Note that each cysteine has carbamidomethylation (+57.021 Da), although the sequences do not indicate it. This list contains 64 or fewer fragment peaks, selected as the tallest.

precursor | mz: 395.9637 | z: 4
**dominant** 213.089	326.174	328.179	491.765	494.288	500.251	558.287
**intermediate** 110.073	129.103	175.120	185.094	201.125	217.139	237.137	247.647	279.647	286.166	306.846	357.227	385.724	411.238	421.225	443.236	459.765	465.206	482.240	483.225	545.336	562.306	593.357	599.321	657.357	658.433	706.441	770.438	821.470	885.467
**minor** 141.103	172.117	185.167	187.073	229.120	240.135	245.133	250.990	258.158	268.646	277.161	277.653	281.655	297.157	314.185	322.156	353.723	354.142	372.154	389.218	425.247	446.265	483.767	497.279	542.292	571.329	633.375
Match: KQGEGVPDLVHVM(ox)R
Match confidence: secure, 99%
Formula: C67H113N21O21S | Matched intensity: 78% | From protein: Protein phosphatase 1A (PPM1A, P35813) | Position in protein: 322-335 | Observed mass: 1579.826 Da
Explained peaks: 110.07 Imm-H; 175.12 y(1); 185.09 int. PD-CO; 187.07 int. GE; 201.13 int. DL-CO; 213.09 int. PD; 229.12 int. DL; 237.14 int. VH; 240.14 b(2)-NH3; 247.65 y(4)-CH4SO^2; 258.16 y(2)-CH4SO; 279.65 y(4)^2; 297.16 b(3)-NH3; 314.19 b(3); 322.16 y(2); 326.17 int. PDL; 328.18 y(8)^3; 353.72 y(6)-CH4SO^2; 357.23 y(3)-CH4SO; 372.15 int. QGEG; 385.72 y(6)^2; 411.24 y(7)-CH4SO^2; 421.23 y(3); 425.25 int. VPDL; 443.24 y(7)^2; 459.77 y(8)-CH4SO^2; 482.24 b(5)-H2O; 483.23 b(5)-NH3; 491.77 y(8)^2; 494.29 y(4)-CH4SO; 500.25 b(5); 558.29 y(4); 562.31 int. PDLVH; 571.33 a(6); 593.36 y(5)-CH4SO; 599.32 b(6); 657.36 y(5); 706.44 y(6)-CH4SO; 770.44 y(6); 821.47 y(7)-CH4SO; 885.47 y(7)

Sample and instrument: Sample: Homo sapiens. Cleavage enzyme: trypsin. Fragmentation type: HCD.